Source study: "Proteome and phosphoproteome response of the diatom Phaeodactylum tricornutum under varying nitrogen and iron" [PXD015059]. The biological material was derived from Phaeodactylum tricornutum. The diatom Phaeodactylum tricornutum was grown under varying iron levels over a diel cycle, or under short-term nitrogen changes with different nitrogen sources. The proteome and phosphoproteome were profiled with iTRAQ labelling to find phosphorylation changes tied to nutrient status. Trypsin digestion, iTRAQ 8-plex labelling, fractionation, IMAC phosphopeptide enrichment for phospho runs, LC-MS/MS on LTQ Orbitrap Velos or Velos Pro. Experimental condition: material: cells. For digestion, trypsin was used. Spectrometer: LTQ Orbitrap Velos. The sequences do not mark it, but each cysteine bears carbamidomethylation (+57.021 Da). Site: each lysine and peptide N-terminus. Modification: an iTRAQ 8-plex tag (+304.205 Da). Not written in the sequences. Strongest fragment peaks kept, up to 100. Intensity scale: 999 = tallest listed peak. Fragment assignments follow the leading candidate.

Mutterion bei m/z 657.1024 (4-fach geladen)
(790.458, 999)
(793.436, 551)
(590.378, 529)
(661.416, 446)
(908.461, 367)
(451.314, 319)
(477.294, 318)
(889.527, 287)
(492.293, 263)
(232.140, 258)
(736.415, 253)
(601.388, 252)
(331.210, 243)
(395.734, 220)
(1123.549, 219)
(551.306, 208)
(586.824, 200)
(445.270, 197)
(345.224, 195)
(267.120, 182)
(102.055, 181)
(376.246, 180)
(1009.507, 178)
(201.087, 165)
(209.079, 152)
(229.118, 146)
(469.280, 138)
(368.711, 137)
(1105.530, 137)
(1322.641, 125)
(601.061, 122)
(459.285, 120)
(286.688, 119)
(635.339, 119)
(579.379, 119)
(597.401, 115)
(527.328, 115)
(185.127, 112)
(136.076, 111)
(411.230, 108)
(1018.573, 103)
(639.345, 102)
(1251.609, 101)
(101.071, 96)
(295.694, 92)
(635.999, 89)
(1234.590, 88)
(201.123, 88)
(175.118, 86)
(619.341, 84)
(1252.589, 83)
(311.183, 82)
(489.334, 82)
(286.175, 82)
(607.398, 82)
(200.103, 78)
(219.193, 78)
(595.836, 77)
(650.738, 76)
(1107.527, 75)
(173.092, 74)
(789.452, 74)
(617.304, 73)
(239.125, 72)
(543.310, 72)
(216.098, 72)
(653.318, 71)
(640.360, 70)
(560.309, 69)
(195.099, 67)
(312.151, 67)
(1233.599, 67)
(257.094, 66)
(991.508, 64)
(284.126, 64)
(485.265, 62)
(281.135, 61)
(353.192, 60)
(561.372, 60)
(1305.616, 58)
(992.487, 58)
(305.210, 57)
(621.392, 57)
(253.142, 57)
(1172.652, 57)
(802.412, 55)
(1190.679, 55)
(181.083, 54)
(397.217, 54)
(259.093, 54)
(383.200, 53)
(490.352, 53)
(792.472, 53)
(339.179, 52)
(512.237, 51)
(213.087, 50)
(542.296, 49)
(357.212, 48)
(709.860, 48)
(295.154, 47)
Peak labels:
- imm Q, 101.071
- imm E, 102.055
- internal-TA, 173.092
- y(1), 175.118
- internal-LA, 185.127
- internal-AQ, 200.103
- internal-AE, 201.087
- internal-EV-CO, 201.123
- internal-NT, 216.098
- internal-EV, 229.118
- y(2), 232.140
- internal-TLA, 286.175
- intact tag, 305.210
- y(3), 345.224
- internal-TALA, 357.212
- y(6)²⁺, 368.711
- b(1), 376.246
- y(7)²⁺, 397.217
- b(2)-H2O, 459.285
- b(2), 477.294
- y(4), 492.293
- b(3), 590.378
- y(11)-H2O²⁺, 617.304
- y(12)-NH3²⁺, 653.318
- b(4), 661.416
- y(13)-NH3²⁺, 709.860
- y(6), 736.415
- b(5), 790.458
- y(7), 793.436
- b(6), 889.527
- y(8), 908.461
- y(9)-H2O, 991.508
- y(9)-NH3, 992.487
- y(9), 1009.507
- b(7), 1018.573
- y(10)-H2O, 1105.530
- y(10), 1123.549
- b(9)-H2O, 1172.652
- y(11)-H2O, 1233.599
- y(11)-NH3, 1234.590
- y(11), 1251.609
- y(12)-NH3, 1305.616
- y(12), 1322.641
Likeliest peptide: ATLAEVETALAQNTDGPFFLGR (0.99)
Mods: only the fixed ones; Elemental formula: C110[13C]7H185N30[15N]O37; Calculated monoisotopic mass: 2624.3753 Da; Intensity explained: 58%; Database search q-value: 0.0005; From protein: Glutathione S-transferase (PTTT1_LOCUS6685, A0A8J9X3F9); Neutral mass: 2624.380 Da; Order not shown by the fragments: T8-L10, P17-F18